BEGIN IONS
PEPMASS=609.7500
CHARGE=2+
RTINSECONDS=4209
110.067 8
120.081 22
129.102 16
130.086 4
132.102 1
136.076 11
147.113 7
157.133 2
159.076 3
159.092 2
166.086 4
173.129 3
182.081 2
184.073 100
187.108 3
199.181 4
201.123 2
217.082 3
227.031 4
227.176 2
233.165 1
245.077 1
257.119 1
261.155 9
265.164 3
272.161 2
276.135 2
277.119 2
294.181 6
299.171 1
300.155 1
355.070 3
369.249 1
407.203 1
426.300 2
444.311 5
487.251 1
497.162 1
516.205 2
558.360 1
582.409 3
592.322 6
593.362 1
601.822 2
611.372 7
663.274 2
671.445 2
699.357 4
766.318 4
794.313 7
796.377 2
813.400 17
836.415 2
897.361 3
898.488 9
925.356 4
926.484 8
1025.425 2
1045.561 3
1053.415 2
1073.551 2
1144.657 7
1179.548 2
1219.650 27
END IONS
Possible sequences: {"DEDRFMMQF": 0.90}
Mods: none
Formula: C52H75N13O17S2
Cleavages seen: 6 of 8
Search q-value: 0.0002
Protein match: Formin-like protein 2 (FMNL2, Q96PY5)
Measured neutral mass: 1217.485 Da
Residues the ladder does not order: D1-E2, D3-R4
What each peak is:
y1	166.09
b2	245.08
b4	516.21
b5	663.27
b6	794.31
b7	925.36
b8	1053.42
y2-18	276.14
y2-17	277.12
a2	217.08
a6	766.32
a7	897.36
a8	1025.43
Imm-F	120.08

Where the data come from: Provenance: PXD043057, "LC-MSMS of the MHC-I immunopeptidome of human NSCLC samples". Taxonomy: Homo sapiens. Sample details: material: lung tumor tissue; clinical group: non-small cell lung carcinoma; extract: MHC class I immunoprecipitation (W6/32), eluted peptides. Digestion enzyme: none used. The peptides were measured on orbitrap.